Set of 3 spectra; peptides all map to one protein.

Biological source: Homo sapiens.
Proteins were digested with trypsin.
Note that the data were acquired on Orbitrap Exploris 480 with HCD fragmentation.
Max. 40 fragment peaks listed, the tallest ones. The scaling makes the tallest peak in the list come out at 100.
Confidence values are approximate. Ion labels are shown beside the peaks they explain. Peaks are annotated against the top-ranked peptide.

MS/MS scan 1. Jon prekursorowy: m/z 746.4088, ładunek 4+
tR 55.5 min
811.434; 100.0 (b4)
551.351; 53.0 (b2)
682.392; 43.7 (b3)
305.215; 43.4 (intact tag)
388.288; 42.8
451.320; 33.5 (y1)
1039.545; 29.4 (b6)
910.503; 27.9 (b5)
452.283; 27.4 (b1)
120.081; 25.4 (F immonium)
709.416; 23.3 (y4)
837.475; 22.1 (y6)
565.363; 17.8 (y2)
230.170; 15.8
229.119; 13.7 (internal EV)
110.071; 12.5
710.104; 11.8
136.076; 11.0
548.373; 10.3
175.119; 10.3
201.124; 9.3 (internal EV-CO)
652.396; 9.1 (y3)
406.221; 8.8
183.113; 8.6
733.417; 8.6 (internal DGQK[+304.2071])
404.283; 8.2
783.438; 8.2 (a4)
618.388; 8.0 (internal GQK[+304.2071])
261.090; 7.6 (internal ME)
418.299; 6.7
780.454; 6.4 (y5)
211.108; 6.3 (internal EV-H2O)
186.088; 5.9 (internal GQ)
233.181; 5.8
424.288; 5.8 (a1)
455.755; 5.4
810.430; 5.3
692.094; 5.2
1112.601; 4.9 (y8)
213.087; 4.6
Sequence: [+304.2071]-FVMEVEVDGQK[+304.2071]FQGAGSNK[+304.2071]
Est. probability: 0.99

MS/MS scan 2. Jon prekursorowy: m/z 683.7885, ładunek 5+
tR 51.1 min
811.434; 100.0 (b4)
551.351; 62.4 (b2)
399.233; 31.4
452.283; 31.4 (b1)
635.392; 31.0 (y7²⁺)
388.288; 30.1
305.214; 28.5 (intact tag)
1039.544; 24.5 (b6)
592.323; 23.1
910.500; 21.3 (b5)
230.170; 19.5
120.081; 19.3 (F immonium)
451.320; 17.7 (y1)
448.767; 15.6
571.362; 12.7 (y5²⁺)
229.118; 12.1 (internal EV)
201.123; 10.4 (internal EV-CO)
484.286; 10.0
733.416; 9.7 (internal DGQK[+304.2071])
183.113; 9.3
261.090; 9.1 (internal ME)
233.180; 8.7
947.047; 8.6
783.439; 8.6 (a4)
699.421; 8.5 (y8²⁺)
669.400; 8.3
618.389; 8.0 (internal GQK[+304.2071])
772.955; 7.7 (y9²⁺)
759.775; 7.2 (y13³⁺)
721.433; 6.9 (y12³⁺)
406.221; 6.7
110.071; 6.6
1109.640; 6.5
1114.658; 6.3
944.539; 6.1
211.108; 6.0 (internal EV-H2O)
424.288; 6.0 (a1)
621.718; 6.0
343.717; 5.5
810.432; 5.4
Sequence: [+304.2071]-FVMEVEVDGQK[+304.2071]FQGAGSNK[+304.2071]K[+304.2071]
Est. probability: 0.99

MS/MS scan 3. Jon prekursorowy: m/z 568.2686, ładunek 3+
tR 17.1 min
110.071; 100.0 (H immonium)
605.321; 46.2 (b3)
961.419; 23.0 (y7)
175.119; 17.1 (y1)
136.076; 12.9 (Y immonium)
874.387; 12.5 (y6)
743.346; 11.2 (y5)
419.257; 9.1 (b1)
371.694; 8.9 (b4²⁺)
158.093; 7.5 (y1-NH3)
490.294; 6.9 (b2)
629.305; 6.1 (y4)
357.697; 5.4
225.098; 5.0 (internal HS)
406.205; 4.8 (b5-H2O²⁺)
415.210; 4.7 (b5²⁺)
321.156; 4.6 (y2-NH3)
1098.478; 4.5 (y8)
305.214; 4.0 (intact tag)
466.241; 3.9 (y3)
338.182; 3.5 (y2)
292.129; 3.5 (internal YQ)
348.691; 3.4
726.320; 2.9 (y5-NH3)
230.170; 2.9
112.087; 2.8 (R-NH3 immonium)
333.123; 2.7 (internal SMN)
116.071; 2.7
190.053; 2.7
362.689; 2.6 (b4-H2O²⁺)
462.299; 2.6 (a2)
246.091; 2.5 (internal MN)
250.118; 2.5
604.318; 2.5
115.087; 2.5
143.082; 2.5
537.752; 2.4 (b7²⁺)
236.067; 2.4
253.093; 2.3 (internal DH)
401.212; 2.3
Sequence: [+304.2071]-NADHSMNYQYR
Est. probability: 0.99

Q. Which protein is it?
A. Interleukin enhancer-binding factor 3 (ILF3, Q12906).

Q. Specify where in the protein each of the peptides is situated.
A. FVMEVEVDGQKFQGAGSNK (555-573), FVMEVEVDGQKFQGAGSNKK (555-574), NADHSMNYQYR (884-894).

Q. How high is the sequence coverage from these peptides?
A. Coverage: 31 of 894 residues, 3%.